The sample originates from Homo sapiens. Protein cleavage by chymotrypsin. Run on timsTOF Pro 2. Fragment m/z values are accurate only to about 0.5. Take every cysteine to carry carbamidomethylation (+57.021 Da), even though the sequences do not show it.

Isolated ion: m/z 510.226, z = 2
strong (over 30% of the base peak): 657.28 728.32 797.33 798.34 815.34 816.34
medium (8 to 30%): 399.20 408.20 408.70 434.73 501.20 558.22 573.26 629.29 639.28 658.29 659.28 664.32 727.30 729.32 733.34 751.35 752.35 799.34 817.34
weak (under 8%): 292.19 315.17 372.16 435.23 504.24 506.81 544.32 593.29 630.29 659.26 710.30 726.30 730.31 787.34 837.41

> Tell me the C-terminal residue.
The residue is serine (S).

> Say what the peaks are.
797.33	b8-H2O
657.28	b6
815.34	b8
728.32	b7
798.34	b8-H2O isotope
816.34	b8 isotope
558.22	b5
729.32	b7 isotope
629.29	a6
501.20	b4
658.29	b6 isotope
408.20	b8^2+
639.28	b6-H2O
292.19	y3
372.16	b3
710.30	b7-H2O
787.34	a8

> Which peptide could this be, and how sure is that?
SHM[Oxidation]EGVASVS (0.99)

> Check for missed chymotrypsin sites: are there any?
None present.

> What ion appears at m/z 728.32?
m/z 728.32 is assigned as b7, that is, the first 7 residues (SHMEGVA), charge 1+.